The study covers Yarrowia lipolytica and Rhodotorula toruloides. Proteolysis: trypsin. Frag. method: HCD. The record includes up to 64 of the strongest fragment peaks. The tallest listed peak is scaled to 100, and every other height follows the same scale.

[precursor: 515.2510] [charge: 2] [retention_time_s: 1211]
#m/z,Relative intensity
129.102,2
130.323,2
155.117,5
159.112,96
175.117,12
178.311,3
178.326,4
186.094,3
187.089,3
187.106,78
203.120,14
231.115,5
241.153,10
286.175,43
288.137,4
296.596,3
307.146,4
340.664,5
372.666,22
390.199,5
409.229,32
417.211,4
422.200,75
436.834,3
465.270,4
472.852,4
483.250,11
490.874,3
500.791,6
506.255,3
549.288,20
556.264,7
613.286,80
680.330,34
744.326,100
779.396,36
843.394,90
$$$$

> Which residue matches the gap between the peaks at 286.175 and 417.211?
The residue mass of methionine (M) is 131.040, which matches the gap of 131.036.

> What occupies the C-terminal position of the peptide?
R = arginine.

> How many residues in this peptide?
It contains 9 residues.

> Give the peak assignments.
* 175.117 = y1 +R
* 409.229 = y3 +PH
* 556.264 = y4 +M(+15.99)
* 613.286 = y5 +G
* 307.146 = y5(2+)
* 744.326 = y6 +M
* 372.666 = y6(2+)
* 843.394 = y7 +V
* 422.200 = y7(2+)
* 187.106 = b2 +SV
* 286.175 = b3 +V
* 417.211 = b4 +M
* 549.288 = y5-64
* 680.330 = y6-64
* 779.396 = y7-64
* 390.199 = y7-64(2+)
* 159.112 = a2
* 483.250 = prec-64(2+)
* 203.120 = VM-28 internal
* 231.115 = VM internal
* 288.137 = VMG internal

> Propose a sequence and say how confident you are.
SVVMGM(+15.99)PHR [confident, 99%]

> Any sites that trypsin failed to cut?
Count: 0.

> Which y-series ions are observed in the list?
y1, y3, y4, y5, y6 and y7.

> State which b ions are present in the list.
b2, b3 and b4.